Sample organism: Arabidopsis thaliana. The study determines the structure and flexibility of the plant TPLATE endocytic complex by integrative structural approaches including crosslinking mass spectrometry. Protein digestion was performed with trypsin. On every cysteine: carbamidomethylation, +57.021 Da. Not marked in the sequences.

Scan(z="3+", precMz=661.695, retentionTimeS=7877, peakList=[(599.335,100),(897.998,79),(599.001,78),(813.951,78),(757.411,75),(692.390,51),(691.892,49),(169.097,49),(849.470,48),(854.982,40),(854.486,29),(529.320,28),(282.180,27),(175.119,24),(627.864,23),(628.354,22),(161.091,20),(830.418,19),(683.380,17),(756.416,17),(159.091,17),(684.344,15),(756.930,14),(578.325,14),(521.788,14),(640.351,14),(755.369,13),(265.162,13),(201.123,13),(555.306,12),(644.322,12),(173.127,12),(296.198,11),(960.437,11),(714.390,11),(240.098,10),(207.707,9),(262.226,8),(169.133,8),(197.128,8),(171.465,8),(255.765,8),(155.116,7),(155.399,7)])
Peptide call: TSPALMQVLGIEVDTRPR
Assignment confidence: high
Intensity explained: 70%
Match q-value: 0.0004
Order not shown by the fragments: T1-S2, G10-D14, T15-P17
Marked peaks: y16+++ isotope 599.335; y16++ 897.998; y16+++ 599.001; y14++ 813.951; y13++ 757.411; y12++ isotope 692.390; y12++ 691.892; internal-PA 169.097; y15++ 849.470; y4 529.320; internal-PAL 282.180; y1 175.119; y11++ 627.864; a2 161.091; y12-NH3++ 683.380; y10++ 578.325; y9++ 521.788; internal-PALMQV 640.351; y4++ 265.162